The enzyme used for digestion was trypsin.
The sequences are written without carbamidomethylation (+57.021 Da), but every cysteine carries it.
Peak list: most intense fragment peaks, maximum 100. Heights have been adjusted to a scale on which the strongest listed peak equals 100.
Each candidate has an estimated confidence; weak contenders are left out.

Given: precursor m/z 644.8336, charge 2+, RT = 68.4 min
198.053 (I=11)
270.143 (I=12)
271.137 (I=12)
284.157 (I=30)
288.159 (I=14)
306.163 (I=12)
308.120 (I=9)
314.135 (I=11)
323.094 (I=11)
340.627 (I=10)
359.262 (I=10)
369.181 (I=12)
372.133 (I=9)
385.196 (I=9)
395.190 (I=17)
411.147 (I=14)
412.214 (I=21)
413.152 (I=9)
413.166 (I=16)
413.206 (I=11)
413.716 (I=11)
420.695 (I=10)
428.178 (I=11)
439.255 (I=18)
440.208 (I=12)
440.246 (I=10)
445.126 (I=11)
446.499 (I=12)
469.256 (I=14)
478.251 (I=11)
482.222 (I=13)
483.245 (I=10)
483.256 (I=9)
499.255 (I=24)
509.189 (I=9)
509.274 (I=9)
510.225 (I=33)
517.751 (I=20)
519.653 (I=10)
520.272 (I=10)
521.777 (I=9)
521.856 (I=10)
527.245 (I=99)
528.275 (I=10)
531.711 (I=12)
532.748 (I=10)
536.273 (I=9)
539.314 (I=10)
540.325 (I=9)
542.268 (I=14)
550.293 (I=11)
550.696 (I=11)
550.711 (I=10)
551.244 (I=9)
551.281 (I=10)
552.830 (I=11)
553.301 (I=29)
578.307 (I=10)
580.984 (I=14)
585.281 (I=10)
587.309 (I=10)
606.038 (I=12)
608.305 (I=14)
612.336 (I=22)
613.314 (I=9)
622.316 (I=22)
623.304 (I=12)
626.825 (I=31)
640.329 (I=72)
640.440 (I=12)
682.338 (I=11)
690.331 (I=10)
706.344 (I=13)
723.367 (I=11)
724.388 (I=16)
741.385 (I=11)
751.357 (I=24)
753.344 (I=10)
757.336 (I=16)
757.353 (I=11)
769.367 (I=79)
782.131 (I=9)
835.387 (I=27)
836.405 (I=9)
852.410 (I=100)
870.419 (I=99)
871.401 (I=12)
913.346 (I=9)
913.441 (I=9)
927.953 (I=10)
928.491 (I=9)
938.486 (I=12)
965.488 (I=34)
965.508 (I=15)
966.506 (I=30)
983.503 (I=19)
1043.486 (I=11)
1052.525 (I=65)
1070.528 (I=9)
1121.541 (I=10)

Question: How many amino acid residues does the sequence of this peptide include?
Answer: Residue count: 12.

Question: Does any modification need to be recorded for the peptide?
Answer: The answer is no.

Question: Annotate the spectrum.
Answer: {"288.16": "y3-18", "306.16": "y3", "314.14": "b3", "411.15": "b4-17", "428.18": "b4", "510.23": "b5-17", "527.25": "b5", "553.30": "internal-PENVI", "612.34": "a6", "622.32": "b6-18", "623.30": "b6-17", "640.33": "b6", "682.34": "internal-PENVIE", "751.36": "b7-18", "769.37": "b7", "852.41": "b8-18", "870.42": "b8", "965.49": "b9-18", "983.50": "b9", "1052.53": "b10-18", "1070.53": "b10"}

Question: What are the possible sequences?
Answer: SPENVIETISSL
How sure: near certain, 99%